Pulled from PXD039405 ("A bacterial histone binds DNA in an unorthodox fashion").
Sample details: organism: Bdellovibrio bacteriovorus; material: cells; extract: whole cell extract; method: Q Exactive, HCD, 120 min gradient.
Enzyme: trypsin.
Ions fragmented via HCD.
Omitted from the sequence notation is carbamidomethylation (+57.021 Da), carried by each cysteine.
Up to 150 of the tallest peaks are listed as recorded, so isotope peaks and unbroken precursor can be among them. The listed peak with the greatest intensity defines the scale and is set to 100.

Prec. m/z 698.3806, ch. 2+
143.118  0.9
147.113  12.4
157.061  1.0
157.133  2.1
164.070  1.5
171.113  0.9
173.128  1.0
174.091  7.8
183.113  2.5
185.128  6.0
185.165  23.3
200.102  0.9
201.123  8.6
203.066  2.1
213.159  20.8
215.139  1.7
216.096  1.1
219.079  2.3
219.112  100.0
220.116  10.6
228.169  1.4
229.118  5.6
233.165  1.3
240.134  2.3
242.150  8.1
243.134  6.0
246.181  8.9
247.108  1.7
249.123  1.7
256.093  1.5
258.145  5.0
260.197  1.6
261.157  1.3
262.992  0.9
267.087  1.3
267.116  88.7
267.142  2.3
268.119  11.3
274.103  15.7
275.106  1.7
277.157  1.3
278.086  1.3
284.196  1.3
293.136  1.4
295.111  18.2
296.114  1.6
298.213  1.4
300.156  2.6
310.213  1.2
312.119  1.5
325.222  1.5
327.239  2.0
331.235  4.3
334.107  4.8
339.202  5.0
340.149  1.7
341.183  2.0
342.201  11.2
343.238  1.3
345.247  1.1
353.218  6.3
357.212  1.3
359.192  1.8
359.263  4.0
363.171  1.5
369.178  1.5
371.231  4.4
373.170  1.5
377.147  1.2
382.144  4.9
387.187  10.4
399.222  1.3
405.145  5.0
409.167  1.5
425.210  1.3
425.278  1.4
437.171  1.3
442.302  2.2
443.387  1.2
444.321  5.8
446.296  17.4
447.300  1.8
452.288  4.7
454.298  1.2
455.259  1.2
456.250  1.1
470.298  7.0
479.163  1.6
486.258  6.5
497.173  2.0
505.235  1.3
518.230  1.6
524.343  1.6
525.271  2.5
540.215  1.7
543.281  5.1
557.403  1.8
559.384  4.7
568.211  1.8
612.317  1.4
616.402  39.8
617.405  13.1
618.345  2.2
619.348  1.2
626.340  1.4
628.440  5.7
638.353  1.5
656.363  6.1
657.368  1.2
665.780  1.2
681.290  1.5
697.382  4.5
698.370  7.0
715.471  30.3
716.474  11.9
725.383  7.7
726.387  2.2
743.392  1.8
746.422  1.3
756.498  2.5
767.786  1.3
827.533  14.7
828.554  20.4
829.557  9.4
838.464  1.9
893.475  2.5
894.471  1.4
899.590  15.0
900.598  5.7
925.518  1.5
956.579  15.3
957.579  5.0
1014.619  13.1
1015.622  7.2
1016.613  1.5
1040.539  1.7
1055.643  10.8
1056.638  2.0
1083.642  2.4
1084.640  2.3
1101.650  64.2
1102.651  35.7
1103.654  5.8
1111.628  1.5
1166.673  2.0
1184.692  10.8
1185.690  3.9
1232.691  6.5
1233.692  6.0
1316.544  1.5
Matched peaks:
mz,ion
147.113,y1 +K
246.181,y2 +V
359.263,y3 +L
446.296,y4 +S
559.384,y5 +L
616.402,y6 +G
715.471,y7 +V
828.554,y8 +L
899.590,y9 +A
1014.619,y10 +D
1101.650,y11 +S
1232.691,y12 +M
295.111,b2 +YM
382.144,b3 +S
497.173,b4 +D
568.211,b5 +A
681.290,b6 +L
228.169,y2-18
1083.642,y11-18
479.163,b4-18
267.116,a2
540.215,a5
143.118,int. GL-28
157.133,int. AL-28
171.113,int. GL
173.128,int. LS-28
183.113,int. LS-18
185.128,int. AL
201.123,int. LS
203.066,int. SD
219.079,int. MS
240.134,int. GLS-18
256.093,int. SDA-18
258.145,int. GLS
274.103,int. SDA
284.196,int. ALV
300.156,int. DAL
334.107,int. MSD
357.212,int. VGLS
371.231,int. GLSL
387.187,int. SDAL
399.222,int. DALV
405.145,int. MSDA
268.119,a2 M+1
275.106,int. SDA M+1
296.114,b2 M+1
447.300,y4 M+1
617.405,y6 M+1
716.474,y7 M+1
829.557,y8 M+1
900.598,y9 M+1
1015.622,y10 M+1
1084.640,y11-18 M+1
1102.651,y11 M+1
1103.654,y11 M+2
1233.692,y12 M+1
What it could be: {"YMSDALVGLSLVK": "99%"}
Chemical formula: C63H106N14O19S
Precursor mass error: -0.9 ppm
Protein match: Uncharacterized protein (B9G79_07445, A0A1Z3N7K0)
Species: Bdellovibrio bacteriovorus
Probably mixed in: VLEVEAQAILALK [z=2] - b2 213.159, y2 260.197, y3 331.235, b3 342.201, y4 444.321, y5 557.403, y6 628.440, y7 756.498, y8 827.533, y9 956.579, y10 1055.643, y11 1184.692